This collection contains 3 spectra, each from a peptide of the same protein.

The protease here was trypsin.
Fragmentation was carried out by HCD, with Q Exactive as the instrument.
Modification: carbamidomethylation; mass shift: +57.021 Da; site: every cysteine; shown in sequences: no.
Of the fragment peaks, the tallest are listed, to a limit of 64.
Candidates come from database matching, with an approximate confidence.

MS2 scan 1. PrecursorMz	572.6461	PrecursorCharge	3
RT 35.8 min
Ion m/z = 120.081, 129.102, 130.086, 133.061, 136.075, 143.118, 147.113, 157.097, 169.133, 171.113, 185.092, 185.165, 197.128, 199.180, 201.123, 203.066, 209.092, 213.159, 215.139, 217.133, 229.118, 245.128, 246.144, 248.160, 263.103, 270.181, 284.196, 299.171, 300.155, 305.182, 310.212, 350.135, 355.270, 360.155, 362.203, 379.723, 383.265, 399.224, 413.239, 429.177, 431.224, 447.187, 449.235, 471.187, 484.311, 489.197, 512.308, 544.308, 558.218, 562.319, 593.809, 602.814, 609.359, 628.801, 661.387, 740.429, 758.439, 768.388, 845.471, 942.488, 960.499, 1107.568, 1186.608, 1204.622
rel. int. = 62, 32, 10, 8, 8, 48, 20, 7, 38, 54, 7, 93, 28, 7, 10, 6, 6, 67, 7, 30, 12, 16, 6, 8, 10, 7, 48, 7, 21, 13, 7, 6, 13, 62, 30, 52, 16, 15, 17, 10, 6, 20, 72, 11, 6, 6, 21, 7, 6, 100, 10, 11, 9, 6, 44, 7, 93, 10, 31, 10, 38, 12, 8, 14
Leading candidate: IVAVEPFDSPVLSGGTK
Probability: 99%
Fragment matches: 120.081 imm. F | 129.102 y1-18 | 130.086 y1-17 | 143.118 int. VA-28 | 147.113 y1 | 157.097 int. SP-28 | 169.133 int. PV-28 | 171.113 int. VA | 185.092 int. SP | 185.165 a2 | 197.128 int. PV | 201.123 int. LS | 203.066 int. DS | 213.159 b2 | 217.133 int. PF-28 | 229.118 int. VE | 245.128 int. PF | 248.160 y2 | 263.103 int. FD | 270.181 int. VAV | 284.196 b3 | 300.155 int. AVE | 305.182 y3 | 310.212 int. PVL | 350.135 int. FDS | 355.270 a4 | 360.155 int. PFD | 362.203 y4 | 379.723 y8^2 | 383.265 b4 | 399.224 int. VAVE | 431.224 y5-18 | 447.187 int. PFDS | 449.235 y5 | 484.311 a5 | 489.197 int. EPFD | 512.308 b5 | 544.308 y6-18 | 562.319 y6 | 593.809 y12-18^2 | 602.814 y12^2 | 609.359 b6 | 661.387 y7 | 740.429 y8-18 | 758.439 y8 | 845.471 y9 | 942.488 y10-18 | 960.499 y10 | 1107.568 y11 | 1186.608 y12-18 | 1204.622 y12

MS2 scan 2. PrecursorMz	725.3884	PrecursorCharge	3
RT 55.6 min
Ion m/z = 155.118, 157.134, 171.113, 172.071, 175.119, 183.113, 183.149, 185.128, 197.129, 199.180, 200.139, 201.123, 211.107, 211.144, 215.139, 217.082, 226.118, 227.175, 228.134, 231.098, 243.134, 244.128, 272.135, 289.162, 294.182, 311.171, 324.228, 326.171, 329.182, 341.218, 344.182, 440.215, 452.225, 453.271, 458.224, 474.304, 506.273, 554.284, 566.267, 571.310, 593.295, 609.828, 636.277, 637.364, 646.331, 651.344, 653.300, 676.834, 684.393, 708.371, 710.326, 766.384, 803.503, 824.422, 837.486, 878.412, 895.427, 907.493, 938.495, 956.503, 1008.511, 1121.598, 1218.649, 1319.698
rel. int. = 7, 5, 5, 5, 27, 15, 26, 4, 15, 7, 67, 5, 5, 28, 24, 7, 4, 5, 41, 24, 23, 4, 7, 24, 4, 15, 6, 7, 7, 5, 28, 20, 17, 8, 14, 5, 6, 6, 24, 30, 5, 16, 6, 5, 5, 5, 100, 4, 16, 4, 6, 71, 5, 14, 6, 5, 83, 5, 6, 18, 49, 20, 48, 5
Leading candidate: NLTELIGNTPLLELSNYNR
Probability: 99%
Fragment matches: 171.113 int. IG | 172.071 int. GN | 175.119 y1 | 183.113 int. LS-18 | 183.149 int. PL-28 | 197.129 int. LT-18 | 199.180 int. LI-28 | 200.139 a2 | 201.123 int. LS | 211.107 b2-17 | 211.144 int. PL | 215.139 int. LT | 227.175 int. LI | 228.134 b2 | 231.098 int. TE | 243.134 int. EL | 272.135 y2-17 | 289.162 y2 | 311.171 b3-18 | 324.228 int. PLL | 326.171 int. LTE-18 | 329.182 b3 | 344.182 int. LTE | 440.215 b4-18 | 452.225 y3 | 453.271 int. PLLE | 458.224 b4 | 554.284 b5-17 | 566.267 y4 | 571.310 b5 | 609.828 y10^2 | 636.277 y5-17 | 651.344 y11-18^2 | 653.300 y5 | 684.393 b6 | 708.371 y12-18^2 | 766.384 y6 | 895.427 y7 | 938.495 b9-18 | 956.503 b9 | 1008.511 y8 | 1121.598 y9 | 1218.649 y10 | 1319.698 y11

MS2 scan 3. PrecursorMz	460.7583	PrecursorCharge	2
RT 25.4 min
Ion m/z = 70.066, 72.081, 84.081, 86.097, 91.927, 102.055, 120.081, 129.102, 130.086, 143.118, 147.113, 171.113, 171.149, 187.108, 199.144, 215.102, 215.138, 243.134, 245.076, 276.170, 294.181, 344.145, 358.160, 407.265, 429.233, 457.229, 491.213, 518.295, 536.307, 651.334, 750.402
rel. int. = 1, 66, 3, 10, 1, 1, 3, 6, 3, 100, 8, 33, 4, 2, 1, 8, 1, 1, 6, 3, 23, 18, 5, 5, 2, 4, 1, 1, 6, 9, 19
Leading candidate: AVVDEIFK
Probability: 99%
Fragment matches: 72.081 imm. V | 84.081 imm. K-17 | 86.097 imm. L/I | 102.055 imm. E | 120.081 imm. F | 129.102 y1-18 | 130.086 y1-17 | 143.118 a2 | 147.113 y1 | 171.113 b2 | 171.149 int. VV-28 | 187.108 int. VD-28 | 199.144 int. VV | 215.102 int. VD | 215.138 int. EI-28 | 243.134 int. EI | 245.076 int. DE | 276.170 y2-18 | 294.181 y2 | 344.145 int. VDE | 358.160 int. DEI | 407.265 y3 | 457.229 int. VDEI | 518.295 y4-18 | 536.307 y4 | 651.334 y5 | 750.402 y6

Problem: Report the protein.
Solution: Cysteine synthase (Cthe_1840, A3DGI2, Acetivibrio thermocellus).

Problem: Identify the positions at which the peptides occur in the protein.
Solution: NLTELIGNTPLLELSNYNR (7-25), IVAVEPFDSPVLSGGTK (202-218), AVVDEIFK (238-245).

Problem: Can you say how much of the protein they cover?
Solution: 14%, that is 44 of 311 residues.